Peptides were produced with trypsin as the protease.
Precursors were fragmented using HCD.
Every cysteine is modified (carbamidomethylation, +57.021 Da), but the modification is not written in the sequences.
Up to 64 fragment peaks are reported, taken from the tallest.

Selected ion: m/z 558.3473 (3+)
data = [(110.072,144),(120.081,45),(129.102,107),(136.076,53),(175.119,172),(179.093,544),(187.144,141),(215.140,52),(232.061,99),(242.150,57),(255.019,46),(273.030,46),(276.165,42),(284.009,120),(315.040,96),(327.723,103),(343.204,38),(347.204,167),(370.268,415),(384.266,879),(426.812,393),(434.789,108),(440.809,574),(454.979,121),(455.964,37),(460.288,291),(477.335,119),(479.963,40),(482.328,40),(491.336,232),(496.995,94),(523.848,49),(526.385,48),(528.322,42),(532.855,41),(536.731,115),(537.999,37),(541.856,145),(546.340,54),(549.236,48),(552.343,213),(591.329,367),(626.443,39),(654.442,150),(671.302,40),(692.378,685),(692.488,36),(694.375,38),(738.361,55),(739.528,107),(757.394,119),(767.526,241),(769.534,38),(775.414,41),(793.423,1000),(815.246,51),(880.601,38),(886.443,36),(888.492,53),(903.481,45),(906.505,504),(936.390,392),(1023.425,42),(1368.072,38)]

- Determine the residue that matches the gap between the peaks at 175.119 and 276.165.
  For a gap of 101.046, the match is threonine (T), with residue mass 101.048.

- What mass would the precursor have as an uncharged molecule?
  1672.020 Da = 3 × (m/z − 1.00728).

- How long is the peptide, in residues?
  Residues: 15.

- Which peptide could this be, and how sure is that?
  RKLKGAILTTMLATR
Match confidence: high, 99%

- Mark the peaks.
  y(1) = 175.119 | y(2) = 276.165 | y(3) = 347.204 | y(4) = 460.288 | y(5) = 591.329 | y(6) = 692.378 | y(7) = 793.423 | y(8) = 906.505 | b(4) = 526.385 | b(6) = 654.442 | b(6) 2+ = 327.723 | b(7) = 767.526 | b(7) 2+ = 384.266 | b(8) = 880.601 | b(8) 2+ = 440.809 | b(9) 2+ = 491.336 | b(10) 2+ = 541.856 | y(7)-H2O = 775.414 | y(8)-H2O = 888.492 | b(9)-H2O 2+ = 482.328 | b(10)-H2O 2+ = 532.855 | a(6) = 626.443 | a(7) = 739.528 | prec-H2O 3+ = 552.343 | internal LT-CO = 187.144 | internal LT = 215.140 | internal GAI = 242.150

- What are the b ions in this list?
  b4, b6, b7, b8, b9 and b10.

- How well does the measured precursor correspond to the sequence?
  Taking 558.3467 as the calculated m/z, the error equals +1.1 ppm.

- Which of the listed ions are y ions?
  y1, y2, y3, y4, y5, y6, y7 and y8.

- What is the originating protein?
  Calcium/calmodulin-dependent protein kinase type II subunit beta (CAMK2B, Q13554), residues 298 to 312; the same sequence is also encoded elsewhere (other genes: 2).